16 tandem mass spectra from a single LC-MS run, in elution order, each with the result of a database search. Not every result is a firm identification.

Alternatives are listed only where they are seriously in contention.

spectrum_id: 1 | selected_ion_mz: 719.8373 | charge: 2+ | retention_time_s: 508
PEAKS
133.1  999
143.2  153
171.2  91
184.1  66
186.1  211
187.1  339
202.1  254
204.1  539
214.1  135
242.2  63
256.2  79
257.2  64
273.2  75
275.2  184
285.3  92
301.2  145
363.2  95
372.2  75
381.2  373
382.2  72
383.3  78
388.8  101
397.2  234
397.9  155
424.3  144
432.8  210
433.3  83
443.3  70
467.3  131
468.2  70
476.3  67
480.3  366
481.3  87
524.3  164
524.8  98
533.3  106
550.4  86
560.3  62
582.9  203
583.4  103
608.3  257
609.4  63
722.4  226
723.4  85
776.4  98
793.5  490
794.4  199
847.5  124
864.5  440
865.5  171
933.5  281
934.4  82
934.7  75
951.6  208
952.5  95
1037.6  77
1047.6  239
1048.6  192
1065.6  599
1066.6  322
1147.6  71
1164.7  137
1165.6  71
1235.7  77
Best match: NEHVQNAASNVAAN
Reliability: 99%
Peak assignments:
133.1 y1
186.1 y2-H2O
187.1 y2-NH3
204.1 y2
275.2 y3
363.2 b3-H2O
381.2 b3
382.2 b3 iso1
397.2 b7++
432.8 b8++
476.3 b9++
480.3 b4
481.3 b4 iso1
533.3 b10++
582.9 b11++
608.3 b5
609.4 b5 iso1
722.4 b6
723.4 b6 iso1
776.4 b7-NH3
793.5 b7
794.4 b7 iso1
847.5 b8-NH3
864.5 b8
865.5 b8 iso1
933.5 b9-H2O
951.6 b9
952.5 b9 iso1
1037.6 a10
1047.6 b10-H2O
1048.6 b10-H2O iso1
1065.6 b10
1066.6 b10 iso1
1147.6 b11-NH3
1164.7 b11
1165.6 b11 iso1
1235.7 b12

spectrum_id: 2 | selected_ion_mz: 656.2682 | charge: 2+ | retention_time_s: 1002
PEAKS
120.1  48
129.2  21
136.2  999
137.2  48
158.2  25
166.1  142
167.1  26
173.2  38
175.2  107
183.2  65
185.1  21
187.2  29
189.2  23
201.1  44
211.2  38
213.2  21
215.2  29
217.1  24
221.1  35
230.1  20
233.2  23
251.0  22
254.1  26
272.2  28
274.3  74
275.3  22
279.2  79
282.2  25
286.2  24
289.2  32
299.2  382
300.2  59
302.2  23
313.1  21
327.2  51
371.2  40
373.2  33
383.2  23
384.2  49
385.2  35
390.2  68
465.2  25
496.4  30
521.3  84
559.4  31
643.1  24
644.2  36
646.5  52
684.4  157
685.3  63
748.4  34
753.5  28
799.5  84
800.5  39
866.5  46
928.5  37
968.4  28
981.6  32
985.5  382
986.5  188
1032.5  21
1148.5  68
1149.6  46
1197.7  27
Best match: YYGEDYMTNR
Reliability: 99%
Peak assignments:
158.2 y1-NH3
175.2 y1
272.2 y2-NH3
289.2 y2
299.2 a2
327.2 b2
373.2 y3-NH3
384.2 b3
390.2 y3
521.3 y4
684.4 y5
685.3 y5 iso1
799.5 y6
800.5 y6 iso1
928.5 y7
968.4 y8-NH3
985.5 y8
986.5 y8 iso1
1148.5 y9
1149.6 y9 iso1

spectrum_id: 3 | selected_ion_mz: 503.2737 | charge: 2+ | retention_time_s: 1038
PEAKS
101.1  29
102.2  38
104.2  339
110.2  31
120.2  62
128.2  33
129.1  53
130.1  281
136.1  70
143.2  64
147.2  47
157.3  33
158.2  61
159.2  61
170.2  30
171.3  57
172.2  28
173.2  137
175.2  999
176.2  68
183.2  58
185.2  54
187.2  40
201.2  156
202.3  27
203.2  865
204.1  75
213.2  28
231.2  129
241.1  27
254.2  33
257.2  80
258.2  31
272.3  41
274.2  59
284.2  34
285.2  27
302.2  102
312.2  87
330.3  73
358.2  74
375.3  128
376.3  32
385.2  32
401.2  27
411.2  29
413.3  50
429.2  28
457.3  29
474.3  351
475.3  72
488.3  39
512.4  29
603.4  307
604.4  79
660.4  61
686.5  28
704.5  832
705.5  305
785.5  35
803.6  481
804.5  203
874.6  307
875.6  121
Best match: MAVTEVTVR
Reliability: 99%
Peak assignments:
157.3 y1-H2O
158.2 y1-NH3
175.2 y1 or a2
185.2 b2-H2O
203.2 b2
257.2 y2-NH3
284.2 b3-H2O
302.2 b3
375.3 y3
376.3 y3 iso1
385.2 b4-H2O
474.3 y4
475.3 y4 iso1
603.4 y5
604.4 y5 iso1
686.5 y6-H2O
704.5 y6
705.5 y6 iso1
785.5 y7-H2O
803.6 y7
804.5 y7 iso1
874.6 y8
875.6 y8 iso1

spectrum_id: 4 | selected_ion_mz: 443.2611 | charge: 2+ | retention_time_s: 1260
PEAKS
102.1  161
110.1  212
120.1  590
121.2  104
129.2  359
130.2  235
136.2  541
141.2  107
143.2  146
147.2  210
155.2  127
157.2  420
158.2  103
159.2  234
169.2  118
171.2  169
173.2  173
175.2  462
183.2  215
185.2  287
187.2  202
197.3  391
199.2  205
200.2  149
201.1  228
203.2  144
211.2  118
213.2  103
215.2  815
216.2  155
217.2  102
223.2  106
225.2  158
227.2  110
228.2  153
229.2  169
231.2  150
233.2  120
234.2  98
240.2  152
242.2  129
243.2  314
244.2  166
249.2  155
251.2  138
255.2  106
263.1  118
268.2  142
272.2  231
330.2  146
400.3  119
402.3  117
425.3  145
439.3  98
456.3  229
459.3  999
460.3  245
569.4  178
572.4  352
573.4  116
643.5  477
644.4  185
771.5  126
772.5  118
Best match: ELAIGLNR
Reliability: 90%
Alternatives: ELAAVINR 5%
Peak assignments under the best match:
102.1 a1
157.2 y1-H2O
175.2 y1
215.2 a2
225.2 b2-H2O
243.2 b2
272.2 y2-NH3
402.3 y3
459.3 y4
460.3 y4 iso1
572.4 y5
573.4 y5 iso1
643.5 y6
644.4 y6 iso1

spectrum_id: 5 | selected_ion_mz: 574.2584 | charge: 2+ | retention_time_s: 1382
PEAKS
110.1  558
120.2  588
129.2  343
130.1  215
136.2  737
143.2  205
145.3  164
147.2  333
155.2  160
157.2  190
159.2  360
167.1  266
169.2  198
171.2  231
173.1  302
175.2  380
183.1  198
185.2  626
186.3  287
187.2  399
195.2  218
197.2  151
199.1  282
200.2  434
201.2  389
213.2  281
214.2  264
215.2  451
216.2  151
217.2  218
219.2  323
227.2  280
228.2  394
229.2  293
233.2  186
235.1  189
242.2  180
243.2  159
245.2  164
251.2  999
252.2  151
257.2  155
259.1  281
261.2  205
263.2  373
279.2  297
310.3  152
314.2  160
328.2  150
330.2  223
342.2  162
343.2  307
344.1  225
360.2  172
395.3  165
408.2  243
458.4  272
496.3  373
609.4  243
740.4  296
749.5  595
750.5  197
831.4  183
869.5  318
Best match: DYEMITGYR
Reliability: 99%
Peak assignments:
136.2 Y immonium
157.2 y1-H2O
175.2 y1
251.2 a2
261.2 b2-H2O
279.2 b2
395.3 y3
408.2 b3
496.3 y4
609.4 y5
740.4 y6
869.5 y7

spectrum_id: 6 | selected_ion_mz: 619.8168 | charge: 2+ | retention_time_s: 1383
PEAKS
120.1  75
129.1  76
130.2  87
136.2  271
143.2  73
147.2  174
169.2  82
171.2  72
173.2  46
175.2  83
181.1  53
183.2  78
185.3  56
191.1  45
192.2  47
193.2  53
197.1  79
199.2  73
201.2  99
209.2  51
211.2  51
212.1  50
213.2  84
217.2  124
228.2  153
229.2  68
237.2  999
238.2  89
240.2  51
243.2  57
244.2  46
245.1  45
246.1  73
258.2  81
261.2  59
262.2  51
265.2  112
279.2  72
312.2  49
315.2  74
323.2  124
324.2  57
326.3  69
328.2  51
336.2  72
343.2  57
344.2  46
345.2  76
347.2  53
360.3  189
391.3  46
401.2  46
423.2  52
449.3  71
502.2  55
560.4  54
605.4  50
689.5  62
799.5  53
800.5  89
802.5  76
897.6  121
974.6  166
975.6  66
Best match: TYGDIESINVK
Reliability: 99%
Peak assignments:
129.1 y1-H2O
130.2 y1-NH3
136.2 Y immonium
147.2 y1
228.2 y2-H2O
237.2 a2
246.1 y2
265.2 b2
360.3 y3
560.4 y5
689.5 y6
802.5 y7
974.6 y9

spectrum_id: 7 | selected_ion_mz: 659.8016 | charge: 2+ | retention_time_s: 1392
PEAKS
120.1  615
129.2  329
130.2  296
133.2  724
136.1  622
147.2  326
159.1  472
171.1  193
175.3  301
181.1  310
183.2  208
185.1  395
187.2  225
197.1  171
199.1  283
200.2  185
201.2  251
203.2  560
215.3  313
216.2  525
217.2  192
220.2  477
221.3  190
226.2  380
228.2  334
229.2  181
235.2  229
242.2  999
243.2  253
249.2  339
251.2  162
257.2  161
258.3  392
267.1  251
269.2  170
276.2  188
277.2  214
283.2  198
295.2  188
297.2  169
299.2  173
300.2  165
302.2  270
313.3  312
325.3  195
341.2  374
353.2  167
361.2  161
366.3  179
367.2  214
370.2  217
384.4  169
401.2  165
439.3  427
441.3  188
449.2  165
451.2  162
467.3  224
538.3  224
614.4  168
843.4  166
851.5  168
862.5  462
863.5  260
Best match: SQTYDWVYEK
Reliability: 99%
Peak assignments:
129.2 y1-H2O
136.1 Y immonium
147.2 y1
159.1 W immonium
199.1 b2-NH3
216.2 b2
276.2 y2
299.2 b3-H2O
439.3 y3
538.3 y4
862.5 b7-H2O
863.5 b7-H2O iso1

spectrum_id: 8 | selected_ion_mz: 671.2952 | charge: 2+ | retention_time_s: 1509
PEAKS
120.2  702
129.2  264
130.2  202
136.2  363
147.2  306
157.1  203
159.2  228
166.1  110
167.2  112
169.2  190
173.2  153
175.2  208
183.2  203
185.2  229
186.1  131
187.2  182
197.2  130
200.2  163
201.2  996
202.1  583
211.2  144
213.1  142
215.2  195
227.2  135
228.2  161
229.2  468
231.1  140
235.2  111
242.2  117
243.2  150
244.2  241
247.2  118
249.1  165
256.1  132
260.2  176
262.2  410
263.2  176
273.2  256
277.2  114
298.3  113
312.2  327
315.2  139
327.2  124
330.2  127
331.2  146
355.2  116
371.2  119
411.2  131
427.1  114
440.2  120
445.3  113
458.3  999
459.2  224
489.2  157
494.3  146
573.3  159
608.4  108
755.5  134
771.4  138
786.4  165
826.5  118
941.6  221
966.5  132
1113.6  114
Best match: VEFDDYDPVDK
Reliability: 99%
Peak assignments:
120.2 F immonium
129.2 y1-H2O
136.2 Y immonium
147.2 y1
201.2 a2
211.2 b2-H2O
229.2 b2
244.2 y2-H2O
262.2 y2
458.3 y4
459.2 y4 iso1
573.3 y5
966.5 y8
1113.6 y9

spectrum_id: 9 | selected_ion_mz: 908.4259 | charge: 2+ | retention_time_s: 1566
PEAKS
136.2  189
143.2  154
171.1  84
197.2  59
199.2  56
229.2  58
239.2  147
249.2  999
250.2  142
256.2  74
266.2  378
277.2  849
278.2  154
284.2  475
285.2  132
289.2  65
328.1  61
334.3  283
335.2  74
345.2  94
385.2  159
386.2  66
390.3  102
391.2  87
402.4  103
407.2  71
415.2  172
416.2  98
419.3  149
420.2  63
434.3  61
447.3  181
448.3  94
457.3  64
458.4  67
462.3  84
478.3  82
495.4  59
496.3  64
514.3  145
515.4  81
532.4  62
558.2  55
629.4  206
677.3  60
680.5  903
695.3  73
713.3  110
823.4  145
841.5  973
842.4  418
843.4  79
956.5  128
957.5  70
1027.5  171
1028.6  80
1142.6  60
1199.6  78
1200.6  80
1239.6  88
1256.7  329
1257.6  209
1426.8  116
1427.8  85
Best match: IYLGIGGN[+0.9840]ADPDDETHK
Reliability: 95%
Peak assignments:
136.2 Y immonium
249.2 a2
266.2 y2-H2O
277.2 b2
284.2 y2
385.2 y3
390.3 b3
419.3 a4
447.3 b4
496.3 y4-H2O
514.3 y4
532.4 a5
629.4 y5
823.4 y7-H2O
841.5 y7
842.4 y7 iso1
956.5 y8
1027.5 y9
1028.6 y9 iso1
1142.6 y10
1199.6 y11
1239.6 y12-NH3
1256.7 y12
1257.6 y12 iso1
1426.8 y14
1427.8 y14 iso1

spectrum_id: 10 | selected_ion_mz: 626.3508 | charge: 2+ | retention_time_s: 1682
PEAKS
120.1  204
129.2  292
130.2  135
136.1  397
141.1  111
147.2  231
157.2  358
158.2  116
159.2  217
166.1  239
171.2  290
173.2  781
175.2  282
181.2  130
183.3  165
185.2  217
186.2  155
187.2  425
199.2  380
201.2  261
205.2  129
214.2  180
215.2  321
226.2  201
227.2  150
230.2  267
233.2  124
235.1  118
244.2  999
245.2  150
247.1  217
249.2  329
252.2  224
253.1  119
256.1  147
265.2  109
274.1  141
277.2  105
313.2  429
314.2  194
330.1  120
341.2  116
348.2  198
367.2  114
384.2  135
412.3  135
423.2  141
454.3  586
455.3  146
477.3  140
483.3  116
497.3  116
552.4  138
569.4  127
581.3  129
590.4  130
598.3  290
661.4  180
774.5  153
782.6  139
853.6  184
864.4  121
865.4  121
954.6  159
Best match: SLPTANVDPLPK
Reliability: 99%
Peak assignments:
129.2 y1-H2O
147.2 y1
173.2 a2
183.3 b2-H2O
201.2 b2
226.2 y2-H2O
244.2 y2
454.3 y4
455.3 y4 iso1
552.4 y5-NH3
569.4 y5
782.6 y7
853.6 y8
954.6 y9

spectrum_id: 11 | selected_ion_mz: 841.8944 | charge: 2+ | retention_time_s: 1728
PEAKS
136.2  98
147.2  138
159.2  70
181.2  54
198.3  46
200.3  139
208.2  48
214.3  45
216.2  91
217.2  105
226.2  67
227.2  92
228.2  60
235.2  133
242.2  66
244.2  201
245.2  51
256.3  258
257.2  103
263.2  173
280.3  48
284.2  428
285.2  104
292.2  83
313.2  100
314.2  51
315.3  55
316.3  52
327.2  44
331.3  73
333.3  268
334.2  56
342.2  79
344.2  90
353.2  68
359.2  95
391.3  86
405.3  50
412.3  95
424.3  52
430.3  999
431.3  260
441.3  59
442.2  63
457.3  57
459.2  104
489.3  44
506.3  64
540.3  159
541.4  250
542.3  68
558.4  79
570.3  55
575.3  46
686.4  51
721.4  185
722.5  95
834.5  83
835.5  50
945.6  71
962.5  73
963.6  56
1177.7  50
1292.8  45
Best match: FDQN[+0.9840]SQQIYQPWK
Reliability: 98%
Peak assignments:
136.2 Y immonium
147.2 y1
159.2 W immonium
235.2 a2
263.2 b2
315.3 y2-H2O
333.3 y2
391.3 b3
412.3 y3-H2O
430.3 y3
431.3 y3 iso1
489.3 b4-NH3
506.3 b4
540.3 y4-H2O
541.4 y4-NH3
542.3 y4-NH3 iso1
558.4 y4
575.3 b5-H2O
721.4 y5 or b6
834.5 y6
835.5 y6 iso1
1177.7 y9
1292.8 y10

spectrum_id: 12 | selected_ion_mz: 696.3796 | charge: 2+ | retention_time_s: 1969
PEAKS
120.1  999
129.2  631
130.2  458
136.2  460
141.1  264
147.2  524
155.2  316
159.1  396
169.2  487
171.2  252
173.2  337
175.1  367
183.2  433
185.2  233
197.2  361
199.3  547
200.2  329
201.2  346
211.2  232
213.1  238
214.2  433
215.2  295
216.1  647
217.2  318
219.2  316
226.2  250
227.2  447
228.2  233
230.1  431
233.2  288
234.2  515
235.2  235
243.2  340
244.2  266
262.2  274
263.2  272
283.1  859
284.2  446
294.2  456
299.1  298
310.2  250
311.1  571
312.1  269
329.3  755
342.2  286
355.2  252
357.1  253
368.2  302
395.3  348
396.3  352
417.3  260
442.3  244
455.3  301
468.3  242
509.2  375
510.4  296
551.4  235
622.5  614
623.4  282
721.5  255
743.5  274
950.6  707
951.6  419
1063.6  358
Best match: LSQINN[+0.9840]VINTFK
Reliability: 50%
Alternatives: LSQIN[+0.9840]NVINTFK 45%
Peak assignments under the best match:
120.1 F immonium
129.2 y1-H2O
147.2 y1
173.2 a2
183.2 b2-H2O
201.2 b2
294.2 y2
329.3 b3
395.3 y3
442.3 b4
622.5 y5
623.4 y5 iso1
721.5 y6
950.6 y8
951.6 y8 iso1
1063.6 y9

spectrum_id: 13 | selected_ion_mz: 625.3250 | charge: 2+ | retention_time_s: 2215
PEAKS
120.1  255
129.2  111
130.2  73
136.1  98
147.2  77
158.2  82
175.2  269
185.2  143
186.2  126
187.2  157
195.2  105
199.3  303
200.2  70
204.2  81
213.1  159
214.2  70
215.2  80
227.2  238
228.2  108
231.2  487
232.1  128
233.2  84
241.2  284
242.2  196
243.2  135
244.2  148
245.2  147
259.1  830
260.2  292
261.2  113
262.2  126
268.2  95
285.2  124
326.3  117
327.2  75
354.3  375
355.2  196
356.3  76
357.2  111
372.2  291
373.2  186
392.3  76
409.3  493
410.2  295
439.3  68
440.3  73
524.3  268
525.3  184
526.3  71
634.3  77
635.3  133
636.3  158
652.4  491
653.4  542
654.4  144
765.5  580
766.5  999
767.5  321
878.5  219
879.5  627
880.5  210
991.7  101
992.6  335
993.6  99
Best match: EELLLQDFSR
Reliability: 99%
Peak assignments:
120.1 F immonium
158.2 y1-NH3
175.2 y1
231.2 a2
241.2 b2-H2O
244.2 y2-H2O
259.1 b2
262.2 y2
354.3 b3-H2O
372.2 b3
392.3 y3-NH3
409.3 y3
524.3 y4
634.3 y5-H2O
635.3 y5-NH3
652.4 y5
765.5 y6
878.5 y7
991.7 y8

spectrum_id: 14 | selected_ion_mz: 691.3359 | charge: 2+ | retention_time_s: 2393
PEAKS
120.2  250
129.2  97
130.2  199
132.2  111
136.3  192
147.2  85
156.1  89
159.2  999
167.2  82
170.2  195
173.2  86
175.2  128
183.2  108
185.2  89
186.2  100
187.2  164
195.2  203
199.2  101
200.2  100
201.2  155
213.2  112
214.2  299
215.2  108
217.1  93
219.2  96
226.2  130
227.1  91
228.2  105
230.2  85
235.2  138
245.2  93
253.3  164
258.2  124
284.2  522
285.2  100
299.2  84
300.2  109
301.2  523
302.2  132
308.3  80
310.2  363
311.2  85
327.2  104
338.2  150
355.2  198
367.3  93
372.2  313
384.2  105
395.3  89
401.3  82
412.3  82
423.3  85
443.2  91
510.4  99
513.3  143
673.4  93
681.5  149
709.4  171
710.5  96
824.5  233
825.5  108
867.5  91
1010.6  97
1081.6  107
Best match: WNAWGGSLSIGHP
Reliability: 99%
Peak assignments:
235.2 y2-H2O
253.3 y2
284.2 b2-NH3
301.2 b2
310.2 y3
355.2 b3-NH3
372.2 b3
384.2 y8++
423.3 y4
510.4 y5
710.5 y7
824.5 y9
825.5 y9 iso1
1010.6 y10
1081.6 y11

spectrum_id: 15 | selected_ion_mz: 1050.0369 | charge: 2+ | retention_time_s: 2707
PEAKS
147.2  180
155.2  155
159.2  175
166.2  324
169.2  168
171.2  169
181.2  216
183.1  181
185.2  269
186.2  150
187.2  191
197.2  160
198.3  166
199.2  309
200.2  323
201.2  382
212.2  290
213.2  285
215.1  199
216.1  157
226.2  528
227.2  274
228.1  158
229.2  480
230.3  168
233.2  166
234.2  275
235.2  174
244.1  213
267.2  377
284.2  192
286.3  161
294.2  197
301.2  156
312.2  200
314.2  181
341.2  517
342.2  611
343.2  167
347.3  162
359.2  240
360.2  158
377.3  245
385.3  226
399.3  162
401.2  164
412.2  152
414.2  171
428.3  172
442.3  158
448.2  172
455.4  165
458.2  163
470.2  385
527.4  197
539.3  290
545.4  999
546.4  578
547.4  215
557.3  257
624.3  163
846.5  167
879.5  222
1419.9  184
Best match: DIILTGEHPVSQETLAQTF
Reliability: 90%
Peak assignments:
166.2 y1
201.2 a2
229.2 b2
267.2 y2
314.2 a3
342.2 b3
377.3 y3-H2O
455.4 b4
879.5 b8
1419.9 b13

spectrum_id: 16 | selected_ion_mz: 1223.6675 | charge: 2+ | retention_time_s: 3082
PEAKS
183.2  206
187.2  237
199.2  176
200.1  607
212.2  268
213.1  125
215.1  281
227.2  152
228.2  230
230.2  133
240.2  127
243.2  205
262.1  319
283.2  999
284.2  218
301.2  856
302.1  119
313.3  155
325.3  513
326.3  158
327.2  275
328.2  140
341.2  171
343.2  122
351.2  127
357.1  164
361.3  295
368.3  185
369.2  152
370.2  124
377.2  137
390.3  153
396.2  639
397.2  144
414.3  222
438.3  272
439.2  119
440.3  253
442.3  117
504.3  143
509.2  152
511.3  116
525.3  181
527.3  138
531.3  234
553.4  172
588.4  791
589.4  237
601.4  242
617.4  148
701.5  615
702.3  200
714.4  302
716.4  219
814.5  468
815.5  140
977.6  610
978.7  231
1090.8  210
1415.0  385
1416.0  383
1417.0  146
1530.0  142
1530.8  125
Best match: AQTILENFDPNLIYIIGGIVDK
Reliability: 99%
Peak assignments:
183.2 b2-NH3
200.1 b2
262.1 y2
283.2 b3-H2O
301.2 b3
343.2 y3-H2O
361.3 y3
396.2 b4-H2O
414.3 b4
509.2 b5-H2O
527.3 b5
531.3 y5
588.4 y6
589.4 y6 iso1
701.5 y7
702.3 y7 iso1
814.5 y8
815.5 y8 iso1
977.6 y9
978.7 y9 iso1
1090.8 y10
1415.0 y13
1416.0 y13 iso1
1530.0 y14
1530.8 y14 iso1

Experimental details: Organism: Apis mellifera. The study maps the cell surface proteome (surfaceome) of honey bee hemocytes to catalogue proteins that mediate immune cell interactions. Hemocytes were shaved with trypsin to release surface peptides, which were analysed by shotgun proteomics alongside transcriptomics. Protease used: trypsin. How were the spectra acquired? On Orbitrap Exploris 240, using HCD. Fragment tolerance: 0.5 m/z.